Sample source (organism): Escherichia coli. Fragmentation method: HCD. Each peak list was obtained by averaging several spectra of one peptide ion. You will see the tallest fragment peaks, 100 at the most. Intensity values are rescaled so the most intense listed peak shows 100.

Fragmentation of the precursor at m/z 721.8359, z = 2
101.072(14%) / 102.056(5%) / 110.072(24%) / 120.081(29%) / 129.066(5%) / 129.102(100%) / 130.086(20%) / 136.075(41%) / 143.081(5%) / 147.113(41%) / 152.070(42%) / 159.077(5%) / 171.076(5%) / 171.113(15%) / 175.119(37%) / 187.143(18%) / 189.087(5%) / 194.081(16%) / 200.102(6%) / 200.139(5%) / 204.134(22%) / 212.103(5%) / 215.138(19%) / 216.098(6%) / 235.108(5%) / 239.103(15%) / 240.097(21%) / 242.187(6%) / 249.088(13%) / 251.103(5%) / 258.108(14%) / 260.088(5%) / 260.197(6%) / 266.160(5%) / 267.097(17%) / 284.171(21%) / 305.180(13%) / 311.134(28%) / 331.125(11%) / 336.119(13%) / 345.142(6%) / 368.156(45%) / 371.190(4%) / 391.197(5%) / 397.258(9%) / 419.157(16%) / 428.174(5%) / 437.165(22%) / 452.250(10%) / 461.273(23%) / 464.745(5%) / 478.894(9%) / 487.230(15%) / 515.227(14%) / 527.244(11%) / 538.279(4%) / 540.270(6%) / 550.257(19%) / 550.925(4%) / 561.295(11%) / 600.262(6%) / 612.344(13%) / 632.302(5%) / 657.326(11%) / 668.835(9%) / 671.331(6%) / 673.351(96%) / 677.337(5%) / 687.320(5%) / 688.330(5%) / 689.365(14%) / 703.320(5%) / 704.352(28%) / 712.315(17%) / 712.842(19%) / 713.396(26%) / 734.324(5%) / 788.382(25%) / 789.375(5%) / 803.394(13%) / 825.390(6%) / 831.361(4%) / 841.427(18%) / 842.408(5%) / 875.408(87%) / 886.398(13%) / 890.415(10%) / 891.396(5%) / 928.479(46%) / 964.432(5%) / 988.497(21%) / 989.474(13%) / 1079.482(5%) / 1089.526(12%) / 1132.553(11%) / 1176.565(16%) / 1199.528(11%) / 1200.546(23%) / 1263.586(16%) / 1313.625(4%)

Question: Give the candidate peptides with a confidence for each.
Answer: YS(ox)STISDPDTNVK
Estimated probability: 99%

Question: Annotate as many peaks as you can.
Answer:
ion	m/z
y1-H2O	129.102
y6	673.351
y8	875.408
y1	147.113
immonium Y	136.075
y7	788.382
y4	461.273
b4-H2O	437.165
y9	988.497
y1-NH3	130.086
prec-H2O++	712.842
b5-H2O	550.257
b2	267.097
y11	1176.565
a2	239.103
b3-H2O	336.119
b2-H2O	249.088
y10	1089.526
int(PDTNV)	527.244
int(DTN)	331.125
y7 13C	789.375
int(PDTN)	428.174

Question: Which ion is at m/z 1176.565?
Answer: The peak at m/z 1176.565 is y11: the last 11 residues (STISDPDTNVK), charge 1+.

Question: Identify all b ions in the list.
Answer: b2.

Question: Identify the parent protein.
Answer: 2-oxoglutarate dehydrogenase E1 component (sucA, P0AFG3), residues 76 to 88.